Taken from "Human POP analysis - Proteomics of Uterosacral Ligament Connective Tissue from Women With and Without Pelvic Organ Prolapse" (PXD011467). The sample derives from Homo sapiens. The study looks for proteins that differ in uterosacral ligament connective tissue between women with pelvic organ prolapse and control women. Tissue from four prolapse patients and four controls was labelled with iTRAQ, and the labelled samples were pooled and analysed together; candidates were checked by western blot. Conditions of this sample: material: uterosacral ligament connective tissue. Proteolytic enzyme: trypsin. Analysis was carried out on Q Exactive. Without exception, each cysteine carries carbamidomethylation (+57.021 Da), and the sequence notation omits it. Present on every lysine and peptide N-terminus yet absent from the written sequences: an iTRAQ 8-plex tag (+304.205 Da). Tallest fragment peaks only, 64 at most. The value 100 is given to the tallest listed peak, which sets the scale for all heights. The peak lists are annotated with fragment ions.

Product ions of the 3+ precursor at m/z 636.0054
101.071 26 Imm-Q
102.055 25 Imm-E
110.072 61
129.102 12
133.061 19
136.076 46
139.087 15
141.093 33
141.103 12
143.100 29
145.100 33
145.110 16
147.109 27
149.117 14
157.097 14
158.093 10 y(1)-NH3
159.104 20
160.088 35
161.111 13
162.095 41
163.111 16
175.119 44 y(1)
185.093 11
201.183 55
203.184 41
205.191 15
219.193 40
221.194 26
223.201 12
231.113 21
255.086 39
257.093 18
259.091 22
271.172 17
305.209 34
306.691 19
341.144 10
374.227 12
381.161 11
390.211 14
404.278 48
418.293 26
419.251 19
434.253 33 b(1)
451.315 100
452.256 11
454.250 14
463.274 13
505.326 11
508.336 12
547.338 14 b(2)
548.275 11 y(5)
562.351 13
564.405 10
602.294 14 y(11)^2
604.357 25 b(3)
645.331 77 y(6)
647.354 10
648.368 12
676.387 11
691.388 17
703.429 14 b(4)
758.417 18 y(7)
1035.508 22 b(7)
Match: EIGVGCDLLPSQTGR - secure
Formula: C73[13C]7H136N23[15N]O27S | Monoisotopic mass: 1904.9933 Da | Mass error: +0.6 ppm | Share of listed intensity explained: 22% | Protein: Myocardial zonula adherens protein (MYZAP, P0CAP1) | Position in protein: 425-439 | Order not shown by the fragments: G5-D7, S11-G14